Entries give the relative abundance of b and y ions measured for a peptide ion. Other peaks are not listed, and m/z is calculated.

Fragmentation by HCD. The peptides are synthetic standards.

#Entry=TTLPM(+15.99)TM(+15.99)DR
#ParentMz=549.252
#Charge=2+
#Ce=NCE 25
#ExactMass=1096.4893
Product m/z | I | Annotation
:--- | :--- | :---
203.1026 | 170 | b2
316.1867 | 30 | b3
391.6622 | 999 | y6++
448.2043 | 440 | y7++
538.2290 | 30 | y4
685.2643 | 30 | y5
782.3171 | 909 | y6
895.4012 | 120 | y7
//

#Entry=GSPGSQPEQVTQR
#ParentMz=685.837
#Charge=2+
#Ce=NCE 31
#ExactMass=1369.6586
Product m/z | I | Annotation
:--- | :--- | :---
175.1190 | 40 | y1
242.1135 | 60 | b3
299.1350 | 20 | b4
303.1775 | 20 | y2
386.1670 | 20 | b5
404.2252 | 90 | y3
429.2274 | 50 | y7++
503.2936 | 40 | y4
514.2256 | 40 | b6
613.8098 | 999 | y11++
631.3522 | 50 | y5
657.3259 | 10 | y12++
760.3948 | 30 | y6
857.4476 | 979 | y7
985.5061 | 80 | y8
1072.5382 | 60 | y9
1129.5596 | 90 | y10
1226.6124 | 20 | y11
//

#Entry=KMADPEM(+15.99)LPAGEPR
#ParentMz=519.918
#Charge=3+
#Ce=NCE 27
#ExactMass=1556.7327
Product m/z | I | Annotation
:--- | :--- | :---
175.1190 | 20 | y1
272.1717 | 110 | y2
313.6665 | 450 | y6++
331.1798 | 20 | b3
336.6547 | 20 | b6++
370.2085 | 30 | y7++
410.1724 | 190 | b7++
446.2068 | 150 | b4
458.2358 | 110 | y4
466.7144 | 80 | b8++
515.2408 | 20 | b9++
529.2729 | 150 | y5
543.2595 | 20 | b5
556.7739 | 20 | y10++
626.3256 | 999 | y6
672.3021 | 160 | b6
739.4097 | 70 | y7
819.3375 | 310 | b7
932.4216 | 130 | b8
//

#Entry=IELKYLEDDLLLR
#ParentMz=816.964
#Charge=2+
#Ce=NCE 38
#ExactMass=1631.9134
Product m/z | I | Annotation
:--- | :--- | :---
175.1190 | 460 | y1
243.1339 | 859 | b2
288.2030 | 999 | y2
356.2180 | 120 | b3
514.3712 | 420 | y4
629.3981 | 380 | y5
647.3763 | 120 | b5
744.4250 | 180 | y6
873.4677 | 400 | y7
986.5517 | 629 | y8
1149.6150 | 949 | y9
1277.7100 | 230 | y10
//

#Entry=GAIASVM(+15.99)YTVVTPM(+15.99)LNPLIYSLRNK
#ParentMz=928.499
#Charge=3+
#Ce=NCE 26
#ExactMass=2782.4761
Product m/z | I | Annotation
:--- | :--- | :---
147.1128 | 35 | y1
242.1499 | 893 | b3
261.1557 | 35 | y2
313.1870 | 353 | b4
400.2191 | 212 | b5
417.2568 | 82 | y3
499.2875 | 82 | b6
530.3409 | 35 | y4
552.3322 | 212 | y9++
609.3537 | 118 | y10++
617.3729 | 188 | y5
646.3229 | 129 | b7
665.8957 | 47 | y11++
780.4363 | 576 | y6
787.9398 | 999 | y13++
809.3862 | 71 | b8
838.4636 | 764 | y14++
887.9979 | 717 | y15++
893.5203 | 188 | y7
910.4339 | 94 | b9
937.5320 | 435 | y16++
988.0559 | 752 | y17++
1006.6044 | 35 | y8
1009.5023 | 47 | b10
1069.5875 | 658 | y18++
1103.6571 | 623 | y9
1108.5707 | 35 | b11
1143.1052 | 881 | y19++
1192.6394 | 282 | y20++
1209.6184 | 82 | b12
1217.7001 | 165 | y10
1236.1555 | 540 | y21++
1271.6741 | 294 | y22++
1330.7842 | 59 | y11
1574.8723 | 400 | y13
1675.9200 | 200 | y14
1774.9884 | 71 | y15
//

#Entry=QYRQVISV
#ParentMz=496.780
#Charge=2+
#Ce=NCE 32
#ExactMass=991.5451
Product m/z | I | Annotation
:--- | :--- | :---
118.0863 | 370 | y1
205.1183 | 889 | y2
288.6481 | 110 | b4++
338.1823 | 150 | b5++
438.2403 | 110 | b7++
448.2303 | 70 | b3
576.2889 | 320 | b4
675.3573 | 999 | b5
701.4304 | 50 | y6
788.4413 | 619 | b6
875.4734 | 160 | b7
//

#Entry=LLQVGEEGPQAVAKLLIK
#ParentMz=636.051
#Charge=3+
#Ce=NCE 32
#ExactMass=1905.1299
Product m/z | I | Annotation
:--- | :--- | :---
147.1128 | 170 | y1
227.1754 | 370 | b2
260.1969 | 170 | y2
355.2340 | 480 | b3
373.2809 | 90 | y3
392.7864 | 30 | y7++
454.3024 | 60 | b4
486.3650 | 80 | y4
540.8606 | 200 | y10++
569.3713 | 420 | y11++
614.4600 | 70 | y5
633.8926 | 350 | y12++
685.4971 | 210 | y6
698.4139 | 100 | y13++
726.9247 | 999 | y14++
767.4354 | 30 | b15++
776.4589 | 719 | y15++
784.5655 | 170 | y7
840.4882 | 300 | y16++
855.6026 | 160 | y8
897.0302 | 60 | y17++
983.6612 | 30 | y9
1080.7140 | 100 | y10
1137.7354 | 130 | y11
1266.7780 | 30 | y12
1452.8420 | 40 | y14
//

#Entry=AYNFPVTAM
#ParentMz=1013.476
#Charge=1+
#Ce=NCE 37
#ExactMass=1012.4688
Product m/z | I | Annotation
:--- | :--- | :---
150.0583 | 240 | y1
221.0954 | 140 | y2
235.1077 | 999 | b2
322.1431 | 160 | y3
349.1506 | 709 | b3
421.2115 | 30 | y4
496.2191 | 120 | b4
518.2643 | 170 | y5
593.2719 | 50 | b5
665.3327 | 20 | y6
//

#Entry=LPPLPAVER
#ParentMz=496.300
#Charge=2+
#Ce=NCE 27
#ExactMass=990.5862
Product m/z | I | Annotation
:--- | :--- | :---
175.1190 | 10 | y1
211.1441 | 240 | b2
286.1635 | 20 | y5++
308.1969 | 40 | b3
391.2320 | 50 | y7++
421.2809 | 30 | b4
439.7584 | 999 | y8++
571.3198 | 170 | y5
684.4039 | 20 | y6
781.4567 | 689 | y7
878.5094 | 20 | y8
//

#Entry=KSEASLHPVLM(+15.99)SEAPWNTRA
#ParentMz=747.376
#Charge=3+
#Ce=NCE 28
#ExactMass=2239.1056
Product m/z | I | Annotation
:--- | :--- | :---
216.1343 | 46 | b2
347.2037 | 23 | y3
372.6930 | 232 | y6++
377.1981 | 116 | b7++
408.2116 | 46 | y7++
425.7245 | 70 | b8++
475.2587 | 232 | b9++
531.8007 | 139 | b10++
605.3184 | 163 | b11++
616.3301 | 46 | b6
646.3086 | 46 | y11++
647.3260 | 46 | y5
648.8345 | 23 | b12++
713.3558 | 163 | b13++
744.3787 | 999 | y6
748.8743 | 279 | b14++
753.3890 | 418 | b7
812.8987 | 46 | y14++
815.4158 | 279 | y7
912.9567 | 23 | y16++
944.4584 | 70 | y8
948.4753 | 70 | y17++
949.5101 | 70 | b9
1012.9966 | 93 | y18++
1031.4905 | 209 | y9
1056.5126 | 256 | y19++
1062.5942 | 46 | b10
1178.5259 | 93 | y10
1291.6100 | 93 | y11
1487.7311 | 23 | y13
//

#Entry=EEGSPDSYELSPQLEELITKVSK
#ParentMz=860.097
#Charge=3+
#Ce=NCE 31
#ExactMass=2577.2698
Product m/z | I | Annotation
:--- | :--- | :---
147.1128 | 110 | y1
234.1448 | 300 | y2
259.0925 | 350 | b2
316.1139 | 140 | b3
333.2133 | 230 | y3
394.7657 | 20 | y7++
403.1460 | 170 | b4
461.3082 | 170 | y4
523.8082 | 50 | y9++
562.3559 | 480 | y5
580.3503 | 40 | y10++
615.2256 | 30 | b6
644.3796 | 30 | y11++
675.4399 | 320 | y6
692.9059 | 889 | y12++
702.2577 | 30 | b7
736.4219 | 500 | y13++
788.5240 | 240 | y7
792.9640 | 190 | y14++
857.4853 | 240 | y15++
865.3210 | 40 | b8
917.5666 | 280 | y8
939.0170 | 180 | y16++
982.5330 | 340 | y17++
994.3636 | 60 | b9
1040.0464 | 160 | y18++
1046.6093 | 330 | y9
1088.5729 | 989 | y19++
1107.4476 | 40 | b10
1132.0889 | 60 | y20++
1159.6932 | 290 | y10
1194.4797 | 40 | b11
1287.7518 | 70 | y11
1384.8046 | 999 | y12
1471.8367 | 400 | y13
1584.9207 | 130 | y14
1713.9633 | 60 | y15
//

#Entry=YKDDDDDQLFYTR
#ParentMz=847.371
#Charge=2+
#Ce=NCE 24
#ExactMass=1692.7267
Product m/z | I | Annotation
:--- | :--- | :---
175.1190 | 80 | y1
276.1666 | 160 | y2
292.1656 | 410 | b2
407.1925 | 150 | b3
439.2299 | 270 | y3
522.2195 | 130 | b4
586.2984 | 270 | y4
637.2464 | 140 | b5
699.3824 | 140 | y5
752.2733 | 150 | b6
765.8390 | 509 | y12++
827.4410 | 260 | y6
867.3003 | 180 | b7
942.4680 | 170 | y7
995.3589 | 50 | b8
1057.4949 | 240 | y8
1108.4429 | 110 | b9
1172.5219 | 190 | y9
1255.5114 | 160 | b10
1287.5488 | 210 | y10
1402.5757 | 999 | y11
1418.5747 | 70 | b11
1519.6223 | 20 | b12
//